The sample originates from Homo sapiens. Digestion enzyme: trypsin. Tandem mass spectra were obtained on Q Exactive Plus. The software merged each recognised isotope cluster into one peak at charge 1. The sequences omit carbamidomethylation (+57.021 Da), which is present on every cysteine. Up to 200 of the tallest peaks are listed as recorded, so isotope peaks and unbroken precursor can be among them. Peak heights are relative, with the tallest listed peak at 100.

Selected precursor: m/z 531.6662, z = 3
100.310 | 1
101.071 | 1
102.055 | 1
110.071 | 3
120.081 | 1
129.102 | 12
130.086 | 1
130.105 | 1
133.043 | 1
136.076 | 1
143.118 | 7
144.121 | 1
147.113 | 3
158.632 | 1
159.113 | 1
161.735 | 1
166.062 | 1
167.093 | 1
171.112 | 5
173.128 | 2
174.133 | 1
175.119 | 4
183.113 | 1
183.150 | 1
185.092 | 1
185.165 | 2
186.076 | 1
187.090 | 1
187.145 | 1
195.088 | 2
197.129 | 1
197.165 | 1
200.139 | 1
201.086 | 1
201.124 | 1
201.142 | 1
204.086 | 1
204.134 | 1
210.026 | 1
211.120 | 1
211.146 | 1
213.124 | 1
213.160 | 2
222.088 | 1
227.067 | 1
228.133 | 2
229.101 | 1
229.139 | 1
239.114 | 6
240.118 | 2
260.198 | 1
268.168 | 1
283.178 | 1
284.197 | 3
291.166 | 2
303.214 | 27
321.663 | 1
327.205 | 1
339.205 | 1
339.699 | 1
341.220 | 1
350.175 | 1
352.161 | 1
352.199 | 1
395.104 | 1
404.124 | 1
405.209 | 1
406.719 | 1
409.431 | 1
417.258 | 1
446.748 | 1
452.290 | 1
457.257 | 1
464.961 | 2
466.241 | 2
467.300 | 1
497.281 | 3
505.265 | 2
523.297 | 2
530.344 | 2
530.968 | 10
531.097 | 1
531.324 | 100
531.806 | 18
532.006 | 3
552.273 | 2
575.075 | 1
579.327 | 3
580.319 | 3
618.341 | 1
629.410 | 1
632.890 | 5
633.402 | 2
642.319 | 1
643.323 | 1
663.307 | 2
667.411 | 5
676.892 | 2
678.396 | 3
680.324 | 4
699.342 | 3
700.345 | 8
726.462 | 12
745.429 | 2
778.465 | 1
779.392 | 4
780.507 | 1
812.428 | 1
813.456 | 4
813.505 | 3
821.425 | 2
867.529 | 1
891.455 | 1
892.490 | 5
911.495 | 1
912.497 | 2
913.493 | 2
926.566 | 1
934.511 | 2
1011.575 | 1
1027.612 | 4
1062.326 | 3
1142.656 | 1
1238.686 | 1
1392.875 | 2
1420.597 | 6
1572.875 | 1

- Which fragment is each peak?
  147.113 is y1+ +K | 303.214 is y2+ +R | 417.258 is y3+ +N | 629.410 is y5+ +VL | 726.462 is y6+ +P | 632.890 is y12++ | 1392.875 is y13+ +K | 464.961 is y13+++ | 201.124 is b2+ +SI | 667.411 is b7+ | 867.529 is b9+ +IS | 129.102 is y1-H2O+ | 130.086 is y1-NH3+ | 183.113 is b2-H2O+ | 173.128 is a2+ | 327.205 is internal-VLN | 339.205 is internal-PLGA | 452.290 is internal-PLGAI | 130.105 is y1-H2O+ isotope | 174.133 is a2+ isotope

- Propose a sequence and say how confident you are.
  {"SIKPLGAISPVLNRK": 0.99}